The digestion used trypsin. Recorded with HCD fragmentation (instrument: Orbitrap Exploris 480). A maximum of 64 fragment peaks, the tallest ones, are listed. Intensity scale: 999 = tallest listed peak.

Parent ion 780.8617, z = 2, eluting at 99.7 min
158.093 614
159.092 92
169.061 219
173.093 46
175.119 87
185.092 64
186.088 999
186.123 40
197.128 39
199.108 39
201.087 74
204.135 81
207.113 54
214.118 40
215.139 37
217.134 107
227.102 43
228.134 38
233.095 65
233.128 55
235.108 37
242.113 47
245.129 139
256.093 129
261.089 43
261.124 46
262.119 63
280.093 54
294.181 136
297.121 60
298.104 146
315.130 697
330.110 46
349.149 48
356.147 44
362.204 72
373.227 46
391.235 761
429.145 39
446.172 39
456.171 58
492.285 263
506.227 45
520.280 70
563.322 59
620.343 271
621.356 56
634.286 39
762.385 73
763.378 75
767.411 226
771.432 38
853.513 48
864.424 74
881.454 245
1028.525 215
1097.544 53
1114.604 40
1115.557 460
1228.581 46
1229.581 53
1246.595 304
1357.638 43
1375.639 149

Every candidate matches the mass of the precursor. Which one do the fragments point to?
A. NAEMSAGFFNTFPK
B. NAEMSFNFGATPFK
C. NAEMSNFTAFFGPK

NAEMSFNFGATPFK, option B.

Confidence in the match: 99%
Assignments:
  294.181 y2
  391.235 y3
  492.285 y4
  563.322 y5
  620.343 y6
  767.411 y7
  881.454 y8
  1028.525 y9
  1115.557 y10
  1246.595 y11
  1375.639 y12
  186.088 b2
  315.130 b3
  446.172 b4
  373.227 y3-H2O
  864.424 y8-NH3
  1097.544 y10-H2O
  1228.581 y11-H2O
  1229.581 y11-NH3
  1357.638 y12-H2O
  169.061 b2-NH3
  297.121 b3-H2O
  298.104 b3-NH3
  429.145 b4-NH3
  158.093 a2
  173.093 int(AT)
  199.108 int(TP)
  201.087 int(AE)
  207.113 int(SF-CO)
  217.134 int(PF-CO)
  233.095 int(EM-CO)
  235.108 int(SF)
  245.129 int(PF)
  261.089 int(EM)
  262.119 int(FN)
  349.149 int(SFN)